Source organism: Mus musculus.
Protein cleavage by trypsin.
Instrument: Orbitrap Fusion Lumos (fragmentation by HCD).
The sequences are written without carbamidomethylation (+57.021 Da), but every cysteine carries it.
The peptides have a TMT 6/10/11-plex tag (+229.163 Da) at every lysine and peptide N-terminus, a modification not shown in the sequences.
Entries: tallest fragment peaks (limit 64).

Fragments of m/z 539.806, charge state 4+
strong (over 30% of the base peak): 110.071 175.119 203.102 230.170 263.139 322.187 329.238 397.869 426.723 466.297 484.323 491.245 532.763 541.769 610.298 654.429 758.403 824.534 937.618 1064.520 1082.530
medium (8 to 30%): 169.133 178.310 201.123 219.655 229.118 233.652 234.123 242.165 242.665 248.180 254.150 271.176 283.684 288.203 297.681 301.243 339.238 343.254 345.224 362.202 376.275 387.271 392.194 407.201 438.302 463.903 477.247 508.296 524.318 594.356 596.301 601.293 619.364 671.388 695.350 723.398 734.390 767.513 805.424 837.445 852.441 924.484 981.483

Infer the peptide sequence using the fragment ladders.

Neutral mass 2155.195 Da (precursor m/z 539.806, 4+).

We read the y series from the C-terminus, starting from water plus a proton (19.018):
y1 175.119: +156.101 = R
y2 288.203: +113.084 = L/I
y3 387.271: +99.068 = V
y4 484.323: +97.052 = P
y6 654.429: +170.106 = a gap consistent with A + V, or G + L/I
y7 767.513: +113.084 = L/I
y8 824.534: +57.021 = G
y9 937.618: +113.084 = L/I
Subtracting the last y ion from MH+: 1218.58 = an unresolved gap

b series (read from the N-terminus; start 1.007, a proton):
b1 329.238: +328.231 = V with the terminal +229.16
b2 466.297: +137.059 = H
b3 594.356: +128.059 = Q
b4 723.398: +129.042 = E
b5 852.441: +129.043 = E
b6 981.483: +129.042 = E
b7 1082.530: +101.047 = T

Between the cleavages of b 1082.530 and y 937.618, by the precursor mass: 137.06 = H

These steps get as far as VHQEEETHLGL<170.106>PVLR, leaving the gaps open. Read L as L or I.

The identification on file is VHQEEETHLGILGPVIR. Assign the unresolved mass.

LG accounts for the 170.106 gap (calc. 170.106).
Peptide mass: 2155.195 Da (calculated).

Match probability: 99%
Peak assignments: 110.071 (imm. H) | 175.119 (y1) | 230.170 (cleaved tag) | 233.652 (b2++) | 242.665 (y4++) | 254.150 (internal GPV) | 271.176 (y5++) | 288.203 (y2) | 297.681 (b3++) | 301.243 (a1) | 329.238 (b1) | 362.202 (b4++) | 387.271 (y3) | 407.201 (b8+++) | 426.723 (b5++) | 438.302 (a2) | 463.903 (b10+++) | 466.297 (b2) | 484.323 (y4) | 491.245 (b6++) | 524.318 (y5-NH3) | 532.763 (b7-H2O++) | 541.769 (b7++) | 594.356 (b3) | 601.293 (b8-H2O++) | 610.298 (b8++) | 654.429 (y6) | 695.350 (b10++) | 723.398 (b4) | 767.513 (y7) | 824.534 (y8) | 837.445 (y15-NH3++) | 852.441 (b5) | 937.618 (y9) | 981.483 (b6) | 1064.520 (b7-H2O) | 1082.530 (b7)